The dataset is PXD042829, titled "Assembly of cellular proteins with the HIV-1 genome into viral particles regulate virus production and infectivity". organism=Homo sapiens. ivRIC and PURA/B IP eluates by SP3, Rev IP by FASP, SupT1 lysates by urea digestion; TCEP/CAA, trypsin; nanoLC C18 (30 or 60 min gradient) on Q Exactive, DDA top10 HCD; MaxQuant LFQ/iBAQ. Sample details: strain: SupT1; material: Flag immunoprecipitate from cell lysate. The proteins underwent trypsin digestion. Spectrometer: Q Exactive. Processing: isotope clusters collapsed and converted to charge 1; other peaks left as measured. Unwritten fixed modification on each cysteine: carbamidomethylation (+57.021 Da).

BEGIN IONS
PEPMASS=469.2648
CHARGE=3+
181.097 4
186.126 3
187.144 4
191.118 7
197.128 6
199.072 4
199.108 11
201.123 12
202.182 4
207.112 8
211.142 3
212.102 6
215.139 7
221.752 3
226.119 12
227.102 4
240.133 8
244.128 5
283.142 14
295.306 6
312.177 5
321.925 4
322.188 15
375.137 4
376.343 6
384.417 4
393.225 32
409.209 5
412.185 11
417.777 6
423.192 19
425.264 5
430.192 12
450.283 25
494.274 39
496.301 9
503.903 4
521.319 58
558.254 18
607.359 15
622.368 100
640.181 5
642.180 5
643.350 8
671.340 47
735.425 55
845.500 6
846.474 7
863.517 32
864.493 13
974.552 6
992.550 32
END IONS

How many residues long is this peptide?
Its length is 13 residues.

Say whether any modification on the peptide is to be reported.
None to report.

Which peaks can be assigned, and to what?
450.283: y3 +FRK, 521.319: y4 +A, 622.368: y5 +T, 863.517: y8 +GAL, 992.550: y9 +E, 671.340: b7, 845.500: y8-H2O, 846.474: y8-NH3, 974.552: y9-H2O, 199.108: b4-NH3++, 187.144: int(LT-CO), 197.128: int(LT-H2O), 215.139: int(LT), 244.128: int(DK), 430.192: int(GDKE)

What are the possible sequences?
IGDKEGALTAFRK, probability 0.99

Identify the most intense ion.
The annotation at m/z 622.368 is y5, which stands for the last 5 residues (TAFRK), charge 1+.

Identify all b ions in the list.
b7.